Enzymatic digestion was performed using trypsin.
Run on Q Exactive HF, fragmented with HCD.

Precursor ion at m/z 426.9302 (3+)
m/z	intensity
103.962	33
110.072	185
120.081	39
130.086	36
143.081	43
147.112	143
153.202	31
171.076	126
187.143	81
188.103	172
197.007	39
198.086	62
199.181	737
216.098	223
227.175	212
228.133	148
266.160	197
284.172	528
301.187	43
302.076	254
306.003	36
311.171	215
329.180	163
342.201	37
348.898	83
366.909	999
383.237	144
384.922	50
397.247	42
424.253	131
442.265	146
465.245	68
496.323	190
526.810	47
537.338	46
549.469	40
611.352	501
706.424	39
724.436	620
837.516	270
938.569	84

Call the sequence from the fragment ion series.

Precursor: m/z 426.9302; charge: 3+; neutral mass: 1277.769 Da.

y series read C-terminus first; origin at water plus a proton (19.018):
y1 147.112: +128.094 = K
y2 284.172: +137.060 = H
y3 383.237: +99.065 = V
y4 496.323: +113.086 = L/I
y5 611.352: +115.029 = D
y6 724.436: +113.084 = L/I
y7 837.516: +113.080 = L/I
y8 938.569: +101.053 = T
MH+ minus the last y ion: 340.21 = unidentified residues

The b-ion series, read from the N-terminus, with a start of 1.007 (one proton):
b2 227.175: +226.168 = possibly L/I + L/I
b4 442.265: +215.090 = a gap consistent with N + T, or Q + S

Given the precursor mass, the b ion at 227.175 and the y ion at 938.569 break bonds that are 114.04 apart: N

Putting the steps together: [gap 226.168]NTLLDLVHK. This is not a full sequence. Each L may be isoleucine.

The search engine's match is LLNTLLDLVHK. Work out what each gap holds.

Gap 226.168 -> LL (226.168)
The whole peptide comes to 1277.771 Da, against 1277.769 measured.

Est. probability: 99%
Peak assignments:
110.07	immonium H
130.09	y1-NH3
147.11	y1
188.10	int NT-CO
198.09	int NT-H2O
199.18	a2
216.10	int NT
227.18	b2
228.13	int LN
266.16	y2-H2O
284.17	y2
311.17	int LNT-H2O
329.18	int LNT
342.20	int LLD
383.24	y3
424.25	b4-H2O
442.27	b4
465.25	int DLVH
496.32	y4
526.81	y9^2
537.34	b5-H2O
611.35	y5
706.42	y6-H2O
724.44	y6
837.52	y7
938.57	y8